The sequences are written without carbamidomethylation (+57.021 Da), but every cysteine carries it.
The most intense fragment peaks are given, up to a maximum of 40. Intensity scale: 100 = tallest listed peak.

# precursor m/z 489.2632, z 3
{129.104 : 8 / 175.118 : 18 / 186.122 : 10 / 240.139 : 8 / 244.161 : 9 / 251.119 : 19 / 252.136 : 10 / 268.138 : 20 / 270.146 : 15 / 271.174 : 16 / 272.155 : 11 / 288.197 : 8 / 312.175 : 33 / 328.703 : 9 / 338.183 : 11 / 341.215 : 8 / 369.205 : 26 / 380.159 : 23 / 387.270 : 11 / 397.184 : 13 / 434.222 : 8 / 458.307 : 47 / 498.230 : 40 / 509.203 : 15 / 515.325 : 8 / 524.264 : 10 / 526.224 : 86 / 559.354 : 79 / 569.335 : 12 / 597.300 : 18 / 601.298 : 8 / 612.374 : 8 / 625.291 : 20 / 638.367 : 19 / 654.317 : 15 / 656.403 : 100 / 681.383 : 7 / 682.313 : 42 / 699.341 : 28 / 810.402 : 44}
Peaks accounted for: 175.118 is y1 +R, 387.270 is y3 +VI, 458.307 is y4 +A, 559.354 is y5 +T, 656.403 is y6 +P, 268.138 is b2 +(pyro)-QR, 397.184 is b3 +E, 526.224 is b4 +E, 625.291 is b5 +V, 682.313 is b6 +G, 810.402 is b7 +K, 271.174 is y2-NH3, 380.159 is b3-NH3, 509.203 is b4-NH3, 498.230 is a4, 597.300 is a5, 654.317 is a6, 186.122 is int(GK), 270.146 is int(PTA)
Top hit: (pyro)-QREEVGKPTAVIR (99%)
PTMs: cyclisation to pyroglutamate on the N-terminus
Formula: C63H108N20O20
Explained intensity: 70%
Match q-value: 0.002
From protein: Dihydropyrimidinase (DPYS, A0A671VFD2)
Species: Sparus aurata
Precursor neutral mass: 1464.768 Da

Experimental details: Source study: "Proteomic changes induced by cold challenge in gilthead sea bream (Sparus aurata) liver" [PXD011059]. The biological source of the sample is Sparus aurata. For digestion, trypsin was used. Run on Q-Tof Ultima.